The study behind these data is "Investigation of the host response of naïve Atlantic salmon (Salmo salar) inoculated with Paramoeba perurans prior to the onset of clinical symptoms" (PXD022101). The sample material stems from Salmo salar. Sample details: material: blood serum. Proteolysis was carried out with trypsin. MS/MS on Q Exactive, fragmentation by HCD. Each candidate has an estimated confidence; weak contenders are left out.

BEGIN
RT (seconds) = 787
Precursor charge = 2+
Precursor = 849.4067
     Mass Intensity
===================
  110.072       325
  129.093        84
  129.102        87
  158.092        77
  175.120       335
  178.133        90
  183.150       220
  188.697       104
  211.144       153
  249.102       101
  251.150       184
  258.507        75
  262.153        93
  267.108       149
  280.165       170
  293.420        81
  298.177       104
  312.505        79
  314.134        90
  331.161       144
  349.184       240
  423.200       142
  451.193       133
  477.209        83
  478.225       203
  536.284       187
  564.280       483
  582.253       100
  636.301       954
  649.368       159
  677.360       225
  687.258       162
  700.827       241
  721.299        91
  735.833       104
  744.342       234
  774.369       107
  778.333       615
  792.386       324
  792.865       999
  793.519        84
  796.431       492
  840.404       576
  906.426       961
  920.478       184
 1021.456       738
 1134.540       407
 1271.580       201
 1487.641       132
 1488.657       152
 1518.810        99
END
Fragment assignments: 175.12 (y1); 262.15 (y2); 349.18 (y3); 478.23 (y4); 721.30 (y6); 778.33 (y7); 906.43 (y8); 1021.46 (y9); 1134.54 (y10); 1271.58 (y11); 636.30 (y11++); 700.83 (y12++); 744.34 (y13++); 792.87 (y14++); 211.14 (b2); 298.18 (b3); 564.28 (b5); 677.36 (b6); 792.39 (b7); 920.48 (b8); 158.09 (y1-NH3); 735.83 (y13-NH3++); 280.17 (b3-H2O); 774.37 (b7-H2O); 183.15 (a2); 536.28 (a5); 649.37 (a6); 840.40 (precursor-H2O++); 251.15 (int HL); 267.11 (int EH); 314.13 (int PSE); 451.19 (int PSEH); 110.07 (Imm-H)
Best candidate: LPSEHLDKGNEESSR
How sure: 99%
Elemental formula: C69H112N22O28
Protein match: Venom factor isoform X1 (LOC106592053, A0ABM3DZ83)
Location: 132-146